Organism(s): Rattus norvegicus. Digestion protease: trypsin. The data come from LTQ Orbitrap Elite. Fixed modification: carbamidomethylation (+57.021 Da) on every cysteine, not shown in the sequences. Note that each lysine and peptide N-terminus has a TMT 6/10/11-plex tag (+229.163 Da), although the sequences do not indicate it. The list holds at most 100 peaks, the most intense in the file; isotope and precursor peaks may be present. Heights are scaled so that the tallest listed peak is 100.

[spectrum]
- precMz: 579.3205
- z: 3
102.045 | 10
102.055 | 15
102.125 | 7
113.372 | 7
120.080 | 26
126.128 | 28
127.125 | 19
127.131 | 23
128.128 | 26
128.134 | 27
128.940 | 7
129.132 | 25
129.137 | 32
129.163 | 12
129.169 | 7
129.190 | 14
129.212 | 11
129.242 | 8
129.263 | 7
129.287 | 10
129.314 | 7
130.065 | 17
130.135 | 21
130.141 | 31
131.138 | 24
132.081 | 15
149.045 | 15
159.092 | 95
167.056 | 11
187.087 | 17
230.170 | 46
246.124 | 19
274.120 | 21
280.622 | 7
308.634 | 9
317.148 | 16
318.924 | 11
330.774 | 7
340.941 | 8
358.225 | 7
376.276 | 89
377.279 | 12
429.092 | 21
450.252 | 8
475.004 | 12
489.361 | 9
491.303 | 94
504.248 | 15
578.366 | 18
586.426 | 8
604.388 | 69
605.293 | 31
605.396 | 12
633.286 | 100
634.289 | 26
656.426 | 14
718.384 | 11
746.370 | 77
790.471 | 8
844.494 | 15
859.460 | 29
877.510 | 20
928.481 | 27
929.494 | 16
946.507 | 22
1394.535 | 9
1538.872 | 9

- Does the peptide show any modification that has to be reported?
  Negative.

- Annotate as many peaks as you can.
  376.28 (y1) | 491.30 (y2) | 604.39 (y3) | 790.47 (y4) | 877.51 (y5) | 504.25 (b2) | 633.29 (b3) | 746.37 (b4) | 859.46 (b5) | 946.51 (b6) | 928.48 (b6-H2O) | 605.29 (a3) | 246.12 (int(SW-CO)) | 274.12 (int(SW)) | 102.06 (E immonium) | 159.09 (W immonium) | 230.17 (whole tag) | 126.13 (tag reporter) | 127.13 (tag reporter) | 127.13 (tag reporter) | 128.13 (tag reporter) | 128.13 (tag reporter) | 129.13 (tag reporter) | 129.14 (tag reporter) | 130.14 (tag reporter) | 130.14 (tag reporter) | 131.14 (tag reporter) | 377.28 (y1+i) | 605.40 (y3+i) | 634.29 (b3+i)

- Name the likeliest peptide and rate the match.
  - CNEIISWLDK - 99%